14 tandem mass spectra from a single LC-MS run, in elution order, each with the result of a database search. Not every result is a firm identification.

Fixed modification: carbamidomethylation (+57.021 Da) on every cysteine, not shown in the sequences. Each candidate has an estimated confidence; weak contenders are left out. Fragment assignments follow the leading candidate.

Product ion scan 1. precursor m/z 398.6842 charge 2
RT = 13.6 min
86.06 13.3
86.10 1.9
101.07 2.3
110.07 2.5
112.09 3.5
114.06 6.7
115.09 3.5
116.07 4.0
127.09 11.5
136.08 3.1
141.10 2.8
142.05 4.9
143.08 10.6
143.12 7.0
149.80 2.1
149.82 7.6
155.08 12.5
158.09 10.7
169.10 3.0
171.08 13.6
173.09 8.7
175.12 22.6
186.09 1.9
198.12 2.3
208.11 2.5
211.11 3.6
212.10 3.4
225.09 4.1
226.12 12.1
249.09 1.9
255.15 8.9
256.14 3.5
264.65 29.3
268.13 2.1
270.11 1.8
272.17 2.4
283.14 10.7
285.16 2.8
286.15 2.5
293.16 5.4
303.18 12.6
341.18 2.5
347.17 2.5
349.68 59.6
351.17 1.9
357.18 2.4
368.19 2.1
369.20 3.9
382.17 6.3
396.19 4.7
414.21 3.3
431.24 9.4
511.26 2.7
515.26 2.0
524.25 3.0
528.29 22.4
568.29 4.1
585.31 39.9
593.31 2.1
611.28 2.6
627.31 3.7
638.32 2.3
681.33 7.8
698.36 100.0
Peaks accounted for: no assignments
Proposed peptide: no reliable match

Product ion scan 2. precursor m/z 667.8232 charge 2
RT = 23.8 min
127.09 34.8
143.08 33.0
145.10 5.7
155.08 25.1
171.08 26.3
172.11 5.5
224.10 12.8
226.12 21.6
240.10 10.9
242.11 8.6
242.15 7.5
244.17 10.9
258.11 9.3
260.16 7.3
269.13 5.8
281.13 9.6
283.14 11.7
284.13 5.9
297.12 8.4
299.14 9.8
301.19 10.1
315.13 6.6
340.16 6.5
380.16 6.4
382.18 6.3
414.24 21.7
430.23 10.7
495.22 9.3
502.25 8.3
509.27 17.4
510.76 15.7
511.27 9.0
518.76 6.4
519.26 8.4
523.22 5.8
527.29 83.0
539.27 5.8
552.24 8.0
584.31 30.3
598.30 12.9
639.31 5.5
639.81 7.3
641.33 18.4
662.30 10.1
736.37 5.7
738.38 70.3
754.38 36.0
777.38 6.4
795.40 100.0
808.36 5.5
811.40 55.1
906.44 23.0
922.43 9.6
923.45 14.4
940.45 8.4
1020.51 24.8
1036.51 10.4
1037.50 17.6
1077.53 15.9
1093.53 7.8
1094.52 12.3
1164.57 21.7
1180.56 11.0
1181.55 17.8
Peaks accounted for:
795.40 y9
527.29 y5
738.38 y8
127.09 internal GP-CO
143.08 a2
584.31 y6
171.08 b2
155.08 internal GP
1020.51 y11
906.44 y10-NH3
1164.57 y13
414.24 y4
226.12 internal PQ
641.33 y7
1077.53 y12
510.76 y11++
923.45 y10
224.10 internal SGP-H2O
283.14 internal GPQ
244.17 y2
240.10 b3-H2O
301.19 y3
495.22 internal PGGP(+15.99)P(+15.99)G
258.11 b3
242.11 internal SGP
297.12 b4-H2O
502.25 y11-NH3++
639.81 y14++ iso1
315.13 b4
340.16 internal GPQG
284.13 internal GP(+15.99)P(+15.99)
539.27 y12++
523.22 b6-NH3
269.13 internal GPGG
639.31 y14++
808.36 b10
Proposed peptide: GP(+15.99)SGPQGPGGP(+15.99)P(+15.99)GPK (40%) / GP(+15.99)SGPQGPGGPP(+15.99)GP(+15.99)K (25%) / other (35%)

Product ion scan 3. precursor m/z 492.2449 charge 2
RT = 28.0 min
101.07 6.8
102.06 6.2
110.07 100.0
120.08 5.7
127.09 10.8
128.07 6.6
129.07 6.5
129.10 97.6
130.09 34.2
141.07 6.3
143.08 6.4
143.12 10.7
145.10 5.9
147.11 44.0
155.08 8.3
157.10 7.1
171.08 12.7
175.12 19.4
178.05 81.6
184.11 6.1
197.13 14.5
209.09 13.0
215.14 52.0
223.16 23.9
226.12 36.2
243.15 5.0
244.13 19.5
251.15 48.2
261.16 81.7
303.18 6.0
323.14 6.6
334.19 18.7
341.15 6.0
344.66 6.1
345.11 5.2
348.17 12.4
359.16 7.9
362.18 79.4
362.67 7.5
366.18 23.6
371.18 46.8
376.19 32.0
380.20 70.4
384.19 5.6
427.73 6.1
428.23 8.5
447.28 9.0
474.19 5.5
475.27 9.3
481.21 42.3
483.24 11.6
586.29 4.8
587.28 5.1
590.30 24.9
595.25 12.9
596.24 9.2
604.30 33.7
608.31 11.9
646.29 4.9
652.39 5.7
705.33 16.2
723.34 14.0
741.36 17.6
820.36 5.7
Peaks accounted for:
110.07 immonium H
129.10 y1-H2O
261.16 y2
362.18 b3-H2O
380.20 b3
215.14 a2
251.15 internal LH
371.18 y6++
147.11 y1
481.21 internal HLDN(+0.98)
130.09 y1-NH3
604.30 y5
376.19 y3
590.30 b5-H2O
223.16 internal LH-CO
366.18 internal HLD
244.13 y2-NH3
741.36 y6
705.33 b6-H2O
723.34 b6
608.31 b5
483.24 precursor-H2O++
475.27 b4-H2O
359.16 y3-NH3
362.67 y6-NH3++
102.06 a1
427.73 y7++
820.36 b7-NH3
474.19 y4-NH3
345.11 internal DN(+0.98)N
587.28 y5-NH3
243.15 y2-H2O
586.29 y5-H2O
Proposed peptide: ELHLDN(+0.98)NK (99%)
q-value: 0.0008

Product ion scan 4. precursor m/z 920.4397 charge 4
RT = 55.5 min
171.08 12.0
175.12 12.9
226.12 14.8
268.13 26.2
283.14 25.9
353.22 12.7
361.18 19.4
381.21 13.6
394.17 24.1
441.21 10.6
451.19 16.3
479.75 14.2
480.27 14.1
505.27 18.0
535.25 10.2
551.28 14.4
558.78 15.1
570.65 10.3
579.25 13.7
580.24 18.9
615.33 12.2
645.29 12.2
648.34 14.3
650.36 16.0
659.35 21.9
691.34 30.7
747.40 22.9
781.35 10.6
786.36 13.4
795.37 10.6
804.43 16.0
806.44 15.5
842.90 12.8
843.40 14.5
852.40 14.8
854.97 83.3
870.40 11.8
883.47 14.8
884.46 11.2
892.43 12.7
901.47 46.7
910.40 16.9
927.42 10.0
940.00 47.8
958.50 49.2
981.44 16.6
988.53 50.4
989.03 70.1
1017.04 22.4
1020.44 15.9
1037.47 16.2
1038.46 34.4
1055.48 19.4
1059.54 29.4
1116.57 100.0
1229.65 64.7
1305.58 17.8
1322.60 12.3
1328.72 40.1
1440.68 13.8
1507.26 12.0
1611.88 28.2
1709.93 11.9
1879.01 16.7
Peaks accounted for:
268.13 y4++
283.14 b5++
747.40 y6
1037.47 y18++
648.34 y5
892.43 y15-NH3++
535.25 y4
Proposed peptide: QGEHLSNSTSAFSTRSDASGTNDFREFVLEMQK as its M+2 isotope (55%) / other (45%)

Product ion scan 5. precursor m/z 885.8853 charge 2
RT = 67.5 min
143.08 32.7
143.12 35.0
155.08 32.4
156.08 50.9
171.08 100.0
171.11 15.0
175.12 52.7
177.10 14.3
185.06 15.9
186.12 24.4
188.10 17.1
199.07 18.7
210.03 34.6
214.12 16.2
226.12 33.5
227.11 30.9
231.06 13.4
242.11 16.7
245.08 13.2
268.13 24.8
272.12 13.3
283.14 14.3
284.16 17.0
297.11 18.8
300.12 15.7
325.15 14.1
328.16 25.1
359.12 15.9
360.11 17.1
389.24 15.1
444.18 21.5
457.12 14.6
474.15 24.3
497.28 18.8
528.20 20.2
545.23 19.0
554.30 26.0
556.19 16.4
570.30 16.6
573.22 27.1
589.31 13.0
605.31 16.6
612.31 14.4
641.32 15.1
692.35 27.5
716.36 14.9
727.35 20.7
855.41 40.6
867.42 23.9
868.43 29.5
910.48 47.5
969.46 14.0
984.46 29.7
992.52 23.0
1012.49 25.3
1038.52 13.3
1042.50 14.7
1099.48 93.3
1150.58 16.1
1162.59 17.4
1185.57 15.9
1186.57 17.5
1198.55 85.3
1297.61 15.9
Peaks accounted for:
1099.48 y9
1198.55 y10
855.41 y7
984.46 y8
692.35 y6
573.22 b5
474.15 b4
545.23 a5
360.11 b3
605.31 y5
556.19 b5-NH3
359.12 internal N(+0.98)EN
1297.61 y11
389.24 y3
457.12 b4-NH3
231.06 b2
Proposed peptide: DN(+0.98)ENVVN(+0.98)EYSSELEK (98%)

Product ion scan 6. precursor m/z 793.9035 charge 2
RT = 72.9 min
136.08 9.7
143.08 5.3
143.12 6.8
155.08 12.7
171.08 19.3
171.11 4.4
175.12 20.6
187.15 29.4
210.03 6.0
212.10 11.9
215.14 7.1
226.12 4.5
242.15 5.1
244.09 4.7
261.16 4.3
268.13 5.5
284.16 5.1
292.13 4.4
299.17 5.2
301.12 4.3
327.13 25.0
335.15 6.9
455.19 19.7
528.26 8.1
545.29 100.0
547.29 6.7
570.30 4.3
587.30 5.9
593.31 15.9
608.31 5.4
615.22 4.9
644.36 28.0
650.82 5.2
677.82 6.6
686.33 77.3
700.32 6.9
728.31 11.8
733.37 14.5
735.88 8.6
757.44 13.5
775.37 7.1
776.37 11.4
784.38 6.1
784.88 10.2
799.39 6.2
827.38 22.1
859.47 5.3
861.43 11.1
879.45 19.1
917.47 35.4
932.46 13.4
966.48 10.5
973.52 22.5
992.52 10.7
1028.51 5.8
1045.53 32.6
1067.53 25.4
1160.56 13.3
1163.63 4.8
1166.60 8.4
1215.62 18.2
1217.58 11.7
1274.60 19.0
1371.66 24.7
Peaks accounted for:
1067.53 y9
175.12 y1
879.45 y7
966.48 y8
136.08 immonium Y
1166.60 y10
143.12 a2
171.11 b2
Proposed peptide: VASYVTSPQGFQFR (90%)
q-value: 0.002
Specificity: one end was not made by the enzyme

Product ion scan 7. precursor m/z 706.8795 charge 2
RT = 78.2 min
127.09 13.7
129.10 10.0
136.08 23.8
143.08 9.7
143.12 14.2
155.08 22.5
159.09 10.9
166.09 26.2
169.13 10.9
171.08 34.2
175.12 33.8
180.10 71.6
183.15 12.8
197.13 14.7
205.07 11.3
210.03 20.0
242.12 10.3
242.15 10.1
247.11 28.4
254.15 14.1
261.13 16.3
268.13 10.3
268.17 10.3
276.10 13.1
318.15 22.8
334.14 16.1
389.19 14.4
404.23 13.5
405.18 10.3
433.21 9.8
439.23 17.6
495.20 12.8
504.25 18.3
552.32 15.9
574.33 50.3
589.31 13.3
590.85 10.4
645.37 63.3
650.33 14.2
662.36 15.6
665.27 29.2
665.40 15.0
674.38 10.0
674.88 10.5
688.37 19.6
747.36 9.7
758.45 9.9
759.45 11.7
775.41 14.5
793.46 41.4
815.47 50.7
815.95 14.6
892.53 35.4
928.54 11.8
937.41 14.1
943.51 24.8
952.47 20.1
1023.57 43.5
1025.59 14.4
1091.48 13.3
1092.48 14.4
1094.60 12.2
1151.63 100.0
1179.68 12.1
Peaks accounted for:
1151.63 y10
1023.57 y8
793.46 y6
892.53 y7
175.12 y1
136.08 immonium Y
318.15 b3
439.23 y3
261.13 b2
552.32 y4
665.40 y5
197.13 b2-CH4SO
389.19 b4
254.15 b3-CH4SO
276.10 internal M(+15.99)GA
1094.60 y9
674.88 precursor-CH4SO++ iso1
674.38 precursor-CH4SO++
Proposed peptide: IM(+15.99)GAMVQIITYR as its M+1 isotope (99%)
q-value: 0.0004

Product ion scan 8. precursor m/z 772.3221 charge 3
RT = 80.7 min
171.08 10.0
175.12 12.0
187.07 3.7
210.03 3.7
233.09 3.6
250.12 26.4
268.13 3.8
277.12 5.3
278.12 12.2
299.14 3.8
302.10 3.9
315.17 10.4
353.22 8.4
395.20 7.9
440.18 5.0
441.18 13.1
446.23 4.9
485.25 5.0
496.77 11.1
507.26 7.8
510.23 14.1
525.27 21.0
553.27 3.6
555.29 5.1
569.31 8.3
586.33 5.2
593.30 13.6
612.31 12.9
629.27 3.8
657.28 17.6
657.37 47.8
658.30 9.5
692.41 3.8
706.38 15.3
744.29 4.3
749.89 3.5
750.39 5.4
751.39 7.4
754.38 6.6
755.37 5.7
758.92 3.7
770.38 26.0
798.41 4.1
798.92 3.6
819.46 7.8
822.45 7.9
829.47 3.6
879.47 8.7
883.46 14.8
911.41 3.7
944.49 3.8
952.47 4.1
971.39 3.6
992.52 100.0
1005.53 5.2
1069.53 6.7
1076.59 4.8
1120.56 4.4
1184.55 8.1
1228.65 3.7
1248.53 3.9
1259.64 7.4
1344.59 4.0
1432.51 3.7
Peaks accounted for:
250.12 a2
770.38 y6
706.38 y6-CH4SO
883.46 y7
510.23 y4
593.30 y5-CH4SO
441.18 b3
278.12 b2
1184.55 y10
395.20 y3
819.46 y7-CH4SO
1069.53 y9
1005.53 y9-CH4SO
446.23 y4-CH4SO
1120.56 y10-CH4SO
1344.59 y11
302.10 internal ADN(+0.98)
1432.51 b12
971.39 b8
Proposed peptide: NYYADN(+0.98)QTCDGELLFN(+0.98)M(+15.99)TK (75%) / NYYADNQ(+0.98)TCDGELLFN(+0.98)M(+15.99)TK (20%)

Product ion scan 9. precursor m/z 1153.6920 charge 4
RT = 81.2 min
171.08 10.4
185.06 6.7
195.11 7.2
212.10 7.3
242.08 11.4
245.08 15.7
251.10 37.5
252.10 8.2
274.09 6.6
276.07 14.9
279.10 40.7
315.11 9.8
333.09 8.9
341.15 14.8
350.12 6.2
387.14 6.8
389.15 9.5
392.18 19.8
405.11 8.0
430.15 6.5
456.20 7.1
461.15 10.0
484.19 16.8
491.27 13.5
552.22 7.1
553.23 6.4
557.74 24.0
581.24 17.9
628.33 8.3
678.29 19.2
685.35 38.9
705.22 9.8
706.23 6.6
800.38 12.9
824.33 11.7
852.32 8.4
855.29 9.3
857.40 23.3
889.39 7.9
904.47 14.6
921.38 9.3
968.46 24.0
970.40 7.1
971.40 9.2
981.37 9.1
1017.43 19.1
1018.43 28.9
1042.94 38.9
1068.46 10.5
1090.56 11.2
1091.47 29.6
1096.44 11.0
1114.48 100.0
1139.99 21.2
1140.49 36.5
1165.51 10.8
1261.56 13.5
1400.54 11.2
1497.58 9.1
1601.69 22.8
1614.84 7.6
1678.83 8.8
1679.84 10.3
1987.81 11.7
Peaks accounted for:
1114.48 y10
279.10 b2
685.35 y6
1042.94 y18++
251.10 a2
1140.49 y20++ iso1
1091.47 y19++
557.74 y10++
857.40 y8
1601.69 y14
1139.99 y20++
392.18 b3
678.29 internal PPPPCE
1017.43 y9
581.24 internal PPPCE
484.19 internal PPCE
245.08 internal ED
276.07 internal CD
341.15 internal EPN
1261.56 y11
491.27 y4
800.38 y7
1987.81 y17
824.33 a7
461.15 internal CDGQ
315.11 internal CGP
981.37 b8
333.09 internal CDG
852.32 b7
628.33 y5
405.11 internal EDC
212.10 internal PN
195.11 internal PP
552.22 b4
387.14 internal PCE
Proposed peptide: DYLCDGQEDCEDGSDELDCGPPPPCEPNEFPCGN(+0.98)GHCALK (90%)
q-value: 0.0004

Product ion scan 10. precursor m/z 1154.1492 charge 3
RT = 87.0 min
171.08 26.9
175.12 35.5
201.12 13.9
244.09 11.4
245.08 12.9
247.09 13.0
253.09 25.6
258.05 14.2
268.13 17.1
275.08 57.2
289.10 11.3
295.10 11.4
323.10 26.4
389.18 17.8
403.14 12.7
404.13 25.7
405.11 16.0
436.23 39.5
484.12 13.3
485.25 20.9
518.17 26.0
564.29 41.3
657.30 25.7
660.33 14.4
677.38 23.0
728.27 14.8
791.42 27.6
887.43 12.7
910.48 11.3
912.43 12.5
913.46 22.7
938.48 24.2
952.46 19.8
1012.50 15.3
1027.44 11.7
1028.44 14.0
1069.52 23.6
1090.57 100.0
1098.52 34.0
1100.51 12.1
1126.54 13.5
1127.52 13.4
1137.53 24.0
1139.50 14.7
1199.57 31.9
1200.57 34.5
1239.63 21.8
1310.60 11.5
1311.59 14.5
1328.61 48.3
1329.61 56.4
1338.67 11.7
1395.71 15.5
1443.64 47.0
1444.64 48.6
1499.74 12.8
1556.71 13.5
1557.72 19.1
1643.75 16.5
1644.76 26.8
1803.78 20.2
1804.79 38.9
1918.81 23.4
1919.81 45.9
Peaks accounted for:
275.08 b2
1329.61 y11 iso1
1444.64 y12 iso1
1328.61 y11
1443.64 y12
1919.81 y16 iso1
564.29 y5
436.23 y4
1804.79 y15 iso1
175.12 y1
1200.57 y10 iso1
1098.52 y9
1199.57 y10
791.42 y7
1644.76 y14 iso1
518.17 b4
404.13 internal CQD
938.48 y8
1918.81 y16
677.38 y6
1803.78 y15
1557.72 y13 iso1
1643.75 y14
728.27 b6-H2O
258.05 b2-NH3
1028.44 y17++
1556.71 y13
247.09 a2
403.14 b3
1310.60 y11-H2O
Proposed peptide: NCQDIDECVTGIHN(+0.98)CSIN(+0.98)ETCFNIQGGFR (98%)
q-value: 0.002

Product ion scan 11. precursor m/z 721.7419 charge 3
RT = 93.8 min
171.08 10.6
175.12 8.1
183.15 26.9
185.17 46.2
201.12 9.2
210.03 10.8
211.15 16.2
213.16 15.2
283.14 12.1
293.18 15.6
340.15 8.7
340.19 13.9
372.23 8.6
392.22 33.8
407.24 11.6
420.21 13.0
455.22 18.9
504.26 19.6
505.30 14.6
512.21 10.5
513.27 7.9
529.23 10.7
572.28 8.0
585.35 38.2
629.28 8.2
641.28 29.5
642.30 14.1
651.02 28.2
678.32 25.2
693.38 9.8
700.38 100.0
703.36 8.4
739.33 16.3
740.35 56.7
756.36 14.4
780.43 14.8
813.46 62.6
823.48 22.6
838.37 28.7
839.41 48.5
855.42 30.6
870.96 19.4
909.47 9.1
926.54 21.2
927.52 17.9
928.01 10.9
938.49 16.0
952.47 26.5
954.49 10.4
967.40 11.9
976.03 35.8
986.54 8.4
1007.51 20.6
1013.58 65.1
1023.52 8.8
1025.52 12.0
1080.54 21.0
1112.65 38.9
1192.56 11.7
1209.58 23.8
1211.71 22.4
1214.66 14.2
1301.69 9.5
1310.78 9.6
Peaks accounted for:
700.38 y7
1013.58 y10
813.46 y8
185.17 a2
1112.65 y11
585.35 y6
976.03 y19++
641.28 internal PLEN(+0.98)GE
651.02 y19+++
1211.71 y12
926.54 y9
870.96 y17++
455.22 internal PLEN(+0.98)
293.18 y6++
213.16 b2
340.19 internal PLE
407.24 y8++
1310.78 y13
201.12 y2-NH3
372.23 y4
Proposed peptide: IVPLEN(+0.98)GEVVVSLIN(+0.98)GRPGAK (90%)
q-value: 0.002

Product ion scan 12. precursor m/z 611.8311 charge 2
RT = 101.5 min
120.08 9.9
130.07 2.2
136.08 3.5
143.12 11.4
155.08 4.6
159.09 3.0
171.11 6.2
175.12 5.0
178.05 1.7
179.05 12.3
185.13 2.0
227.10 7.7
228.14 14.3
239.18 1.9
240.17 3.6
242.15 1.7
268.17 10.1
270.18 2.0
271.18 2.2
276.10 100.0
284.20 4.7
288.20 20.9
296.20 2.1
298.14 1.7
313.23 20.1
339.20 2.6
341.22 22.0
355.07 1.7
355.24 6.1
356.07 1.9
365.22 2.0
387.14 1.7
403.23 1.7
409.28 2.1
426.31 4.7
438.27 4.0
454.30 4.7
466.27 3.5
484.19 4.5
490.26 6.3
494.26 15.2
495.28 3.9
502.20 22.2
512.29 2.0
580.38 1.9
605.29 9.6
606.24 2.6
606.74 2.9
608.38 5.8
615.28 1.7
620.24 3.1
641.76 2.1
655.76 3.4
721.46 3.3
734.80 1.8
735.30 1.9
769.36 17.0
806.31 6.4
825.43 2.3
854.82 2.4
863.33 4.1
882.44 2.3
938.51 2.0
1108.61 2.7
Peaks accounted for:
276.10 y2
502.20 y4
341.22 b4
313.23 a4
769.36 y7
494.26 internal PGIPE
228.14 b3
179.05 y1
143.12 a2
268.17 internal IPG
227.10 internal PE
171.11 b2
608.38 b7
284.20 internal GII
426.31 a5
454.30 b5
155.08 internal PG
484.19 y4-H2O
721.46 b8
882.44 y8
365.22 internal PGIP
270.18 internal VGI
580.38 a7
615.28 y5
387.14 y3-H2O
Proposed peptide: AVGIIPGIPEPC (99%)
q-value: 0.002
Specificity: one end was not made by the enzyme

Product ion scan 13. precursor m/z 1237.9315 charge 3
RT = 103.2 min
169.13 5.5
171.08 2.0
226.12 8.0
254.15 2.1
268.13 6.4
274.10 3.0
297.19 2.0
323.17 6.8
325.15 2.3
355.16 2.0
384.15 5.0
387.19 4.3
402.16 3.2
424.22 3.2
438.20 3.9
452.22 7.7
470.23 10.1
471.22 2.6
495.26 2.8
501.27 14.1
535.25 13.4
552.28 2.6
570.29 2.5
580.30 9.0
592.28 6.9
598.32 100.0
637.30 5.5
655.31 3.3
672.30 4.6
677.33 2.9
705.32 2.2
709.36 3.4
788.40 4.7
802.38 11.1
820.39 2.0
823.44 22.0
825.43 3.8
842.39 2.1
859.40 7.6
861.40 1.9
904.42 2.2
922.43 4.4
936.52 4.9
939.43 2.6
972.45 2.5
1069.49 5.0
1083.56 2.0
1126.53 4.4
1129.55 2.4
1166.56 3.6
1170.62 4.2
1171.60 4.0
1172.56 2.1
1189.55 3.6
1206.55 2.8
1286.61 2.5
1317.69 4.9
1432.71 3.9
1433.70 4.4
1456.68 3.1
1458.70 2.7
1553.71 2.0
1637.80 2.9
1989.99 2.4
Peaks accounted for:
598.32 y5
823.44 y7
501.27 y4
535.25 internal P(+15.99)PGPP(+15.99)G
226.12 internal PQ
452.22 internal PPQE
323.17 internal PQP
268.13 internal GP(+15.99)P
637.30 b8-H2O
384.15 b5-H2O
936.52 y8
1317.69 y11
922.43 b11
1433.70 y12 iso1
387.19 y3-NH3
1170.62 y10
438.20 internal P(+15.99)GPP(+15.99)G
1432.71 y12
1189.55 b14
709.36 y6-NH3
655.31 b8
402.16 b5
1456.68 b17
274.10 b3
677.33 internal PQPPQE
1286.61 b15
325.15 internal GP(+15.99)PG
904.42 b11-H2O
254.15 internal GPV
355.16 internal PQE
171.08 internal GP(+15.99)
Proposed peptide: TGDAGPVGP(+15.99)PGPP(+15.99)GPP(+15.99)GPP(+15.99)GPPSAGFDFSFLPQPPQEK (20%) / TGDAGPVGPP(+15.99)GP(+15.99)PGPP(+15.99)GPP(+15.99)GPPSAGFDFSFLPQPPQEK (20%) / other (60%)

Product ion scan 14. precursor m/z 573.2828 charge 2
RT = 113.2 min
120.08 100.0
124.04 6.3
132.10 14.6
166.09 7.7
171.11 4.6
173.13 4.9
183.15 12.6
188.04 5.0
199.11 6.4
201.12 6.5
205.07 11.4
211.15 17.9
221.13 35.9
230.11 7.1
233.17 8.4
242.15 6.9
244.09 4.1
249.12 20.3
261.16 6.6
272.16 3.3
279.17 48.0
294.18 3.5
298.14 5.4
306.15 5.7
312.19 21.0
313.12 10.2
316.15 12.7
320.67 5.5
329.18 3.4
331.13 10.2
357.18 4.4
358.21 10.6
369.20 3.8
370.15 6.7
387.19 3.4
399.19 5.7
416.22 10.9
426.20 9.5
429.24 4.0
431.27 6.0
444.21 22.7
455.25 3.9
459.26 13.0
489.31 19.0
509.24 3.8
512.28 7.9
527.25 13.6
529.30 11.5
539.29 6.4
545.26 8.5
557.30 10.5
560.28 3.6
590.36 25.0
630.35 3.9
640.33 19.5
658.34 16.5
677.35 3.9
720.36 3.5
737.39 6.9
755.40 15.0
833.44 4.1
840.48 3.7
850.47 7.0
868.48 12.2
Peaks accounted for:
120.08 immonium F
221.13 a2
249.12 b2
316.15 internal SEV
313.12 y2
166.09 y1
370.15 y3
306.15 y3-CH4SO
298.14 internal SEV-H2O
833.44 b8
429.24 internal LSEV
677.35 b6
560.28 b5-H2O
720.36 y7-CH4SO
Proposed peptide: TFLSEVVGM(+15.99)F (65%) / other (35%)

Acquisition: Species of origin: Homo sapiens. The sample: material: decellularized lung tissue. enzyme=trypsin. The spectra come from Orbitrap Fusion Lumos, and fragmentation was by HCD.